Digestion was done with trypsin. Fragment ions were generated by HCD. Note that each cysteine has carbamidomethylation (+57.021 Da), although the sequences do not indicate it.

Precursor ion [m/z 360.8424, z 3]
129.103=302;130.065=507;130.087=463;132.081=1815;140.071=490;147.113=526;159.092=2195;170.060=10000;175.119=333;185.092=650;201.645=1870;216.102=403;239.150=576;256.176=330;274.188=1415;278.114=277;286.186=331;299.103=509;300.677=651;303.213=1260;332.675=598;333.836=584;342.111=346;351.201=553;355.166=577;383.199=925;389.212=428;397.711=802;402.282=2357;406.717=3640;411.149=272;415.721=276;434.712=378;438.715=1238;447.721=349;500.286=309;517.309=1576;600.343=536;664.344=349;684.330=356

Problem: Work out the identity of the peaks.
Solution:
m/z 147.113: y1 +K
m/z 303.213: y2 +R
m/z 402.282: y3 +V
m/z 201.645: y3++
m/z 517.309: y4 +D
m/z 664.344: y5 +M[Oxidation]
m/z 332.675: y5++
m/z 383.199: y6++ +T
m/z 447.721: y7++ +E
m/z 129.103: y1-H2O
m/z 130.087: y1-NH3
m/z 286.186: y2-NH3
m/z 500.286: y4-NH3
m/z 600.343: y5-CH4SO
m/z 300.677: y5-CH4SO++
m/z 351.201: y6-CH4SO++
m/z 415.721: y7-CH4SO++
m/z 438.715: y7-H2O++
m/z 355.166: parent-NH3+++
m/z 159.092: W immonium

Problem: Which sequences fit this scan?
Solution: WETM[Oxidation]DVRK (confidence 0.99)